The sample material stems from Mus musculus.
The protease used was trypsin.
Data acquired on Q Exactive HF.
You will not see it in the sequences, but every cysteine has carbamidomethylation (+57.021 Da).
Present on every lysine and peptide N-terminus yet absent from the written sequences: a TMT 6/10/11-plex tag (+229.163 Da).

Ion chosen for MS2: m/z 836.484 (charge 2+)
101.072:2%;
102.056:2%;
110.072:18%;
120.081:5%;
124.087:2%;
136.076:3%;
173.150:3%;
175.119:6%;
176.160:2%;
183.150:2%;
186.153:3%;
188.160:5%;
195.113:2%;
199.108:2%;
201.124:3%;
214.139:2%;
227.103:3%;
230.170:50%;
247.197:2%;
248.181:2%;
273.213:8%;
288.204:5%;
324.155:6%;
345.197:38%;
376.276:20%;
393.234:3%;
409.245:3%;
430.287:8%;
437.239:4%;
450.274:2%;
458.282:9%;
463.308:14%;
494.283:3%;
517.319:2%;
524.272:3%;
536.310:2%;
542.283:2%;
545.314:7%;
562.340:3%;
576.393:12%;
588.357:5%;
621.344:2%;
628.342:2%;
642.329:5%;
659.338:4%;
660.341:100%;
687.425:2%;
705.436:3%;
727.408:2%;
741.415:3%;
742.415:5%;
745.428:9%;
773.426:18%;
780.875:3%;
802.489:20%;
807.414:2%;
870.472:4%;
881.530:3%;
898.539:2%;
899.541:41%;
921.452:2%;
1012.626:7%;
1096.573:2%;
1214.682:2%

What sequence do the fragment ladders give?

Given a precursor m/z of 836.484 and a charge of 2+, the neutral mass equals 1670.953 Da.

y series, C-terminal residue first, counted from water plus a proton (19.018):
y1 376.276: +357.258 = K(+229.16)
y2 463.308: +87.032 = S
y3 576.393: +113.085 = L/I
y4 705.436: +129.043 = E
y5 802.489: +97.053 = P
y6 899.541: +97.052 = P
y7 1012.626: +113.085 = L/I
y9 1214.682: +202.056 = a gap, perhaps D + S
Difference between MH+ and the last y ion: 457.28 = a gap, perhaps D + L/I, or E + V, after taking off the terminal +229.16

Start at 1.007 (a proton) and follow the b series from the N-terminus:
b1 345.197: +344.190 = D with the terminal +229.16
b2 458.282: +113.085 = L/I
b3 545.314: +87.032 = S
b4 660.341: +115.027 = D
b5 773.426: +113.085 = L/I
b6 870.472: +97.046 = P
b8 1096.573: +226.101 = a gap, perhaps E + P
How far from the last b ion to MH+ minus water? 557.38 = unidentified residues

The peptide matched here is DISDLPPELSK; its mass is calculated as 1670.950 Da. Telling L from I takes more than these masses.

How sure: high, 99%
What each peak is:
ion	m/z
imm E	102.056
int PP	195.113
int PE-CO	199.108
int IS	201.124
int PE	227.103
tag ion	230.170
int PPE	324.155
b1	345.197
y1	376.276
y5-NH3 2+	393.234
a2	430.287
int LPPE	437.239
y6 2+	450.274
b2	458.282
y2	463.308
a3	517.319
int PPELS	524.272
b3	545.314
y3	576.393
b4-H2O	642.329
b4	660.341
y4-H2O	687.425
y4	705.436
a5	745.428
b5	773.426
y5	802.489
b6	870.472
y6-H2O	881.530
y6	899.541
y7	1012.626
b8	1096.573
y9	1214.682